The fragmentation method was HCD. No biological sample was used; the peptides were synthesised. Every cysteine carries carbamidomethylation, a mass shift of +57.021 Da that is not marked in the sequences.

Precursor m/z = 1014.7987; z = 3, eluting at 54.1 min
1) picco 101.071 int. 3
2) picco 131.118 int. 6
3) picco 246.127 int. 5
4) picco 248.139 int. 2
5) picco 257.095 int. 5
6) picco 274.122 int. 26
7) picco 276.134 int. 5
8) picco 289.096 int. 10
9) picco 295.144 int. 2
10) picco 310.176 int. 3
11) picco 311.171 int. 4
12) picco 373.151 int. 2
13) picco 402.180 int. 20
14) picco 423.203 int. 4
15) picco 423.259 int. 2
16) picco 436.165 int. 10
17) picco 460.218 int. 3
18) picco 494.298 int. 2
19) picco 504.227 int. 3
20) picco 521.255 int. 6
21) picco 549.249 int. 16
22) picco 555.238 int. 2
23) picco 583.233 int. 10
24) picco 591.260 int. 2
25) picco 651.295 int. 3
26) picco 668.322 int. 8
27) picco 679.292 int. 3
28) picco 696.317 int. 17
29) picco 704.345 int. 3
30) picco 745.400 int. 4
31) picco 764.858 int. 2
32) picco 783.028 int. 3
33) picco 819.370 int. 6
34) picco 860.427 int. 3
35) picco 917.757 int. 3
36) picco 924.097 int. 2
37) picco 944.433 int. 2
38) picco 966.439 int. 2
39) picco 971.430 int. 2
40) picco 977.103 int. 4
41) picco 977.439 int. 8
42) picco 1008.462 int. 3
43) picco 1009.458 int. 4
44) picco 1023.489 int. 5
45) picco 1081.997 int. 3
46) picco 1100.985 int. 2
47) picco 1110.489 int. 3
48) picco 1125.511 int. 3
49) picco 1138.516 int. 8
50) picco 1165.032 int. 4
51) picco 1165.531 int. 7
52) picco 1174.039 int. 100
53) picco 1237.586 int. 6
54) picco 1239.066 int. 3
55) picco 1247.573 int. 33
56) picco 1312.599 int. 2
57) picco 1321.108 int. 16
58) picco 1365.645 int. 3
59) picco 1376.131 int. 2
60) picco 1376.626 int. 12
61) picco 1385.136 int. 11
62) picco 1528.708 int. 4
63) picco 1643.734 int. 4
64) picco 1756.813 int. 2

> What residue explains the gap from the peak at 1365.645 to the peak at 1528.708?
The residue mass of tyrosine (Y) is 163.063, which matches the gap of 163.063.

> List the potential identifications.
- ICQFFPSFQMLDYQVDYDNHALYK (prob. 99%)

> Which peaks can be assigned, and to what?
101.071: Q immonium
246.127: a2
248.139: int(QF-CO)
274.122: b2
276.134: int(QF)
289.096: int(CQ)
295.144: int(FF)
310.176: y2
402.180: b3
423.203: int(QFF)
423.259: y3
436.165: int(CQF)
460.218: int(PSFQ)
494.298: y4
521.255: a4
549.249: b4
583.233: int(CQFF)
591.260: int(PSFQM)
668.322: a5
679.292: b5-NH3
696.317: b5
704.345: int(PSFQML)
745.400: y6
764.858: y12²⁺
860.427: y7
944.433: y15²⁺
977.103: y23³⁺
977.439: y23³⁺ isotope
1008.462: y16²⁺
1009.458: b8-H2O
1023.489: y8
1081.997: y17²⁺
1125.511: y18²⁺
1138.516: y9
1165.032: y19-H2O²⁺
1165.531: y19-NH3²⁺
1174.039: y19²⁺
1237.586: y10
1239.066: y20-NH3²⁺
1247.573: y20²⁺
1312.599: y21-NH3²⁺
1321.108: y21²⁺
1365.645: y11
1376.131: y22-H2O²⁺
1376.626: y22-NH3²⁺
1385.136: y22²⁺
1528.708: y12
1643.734: y13
1756.813: y14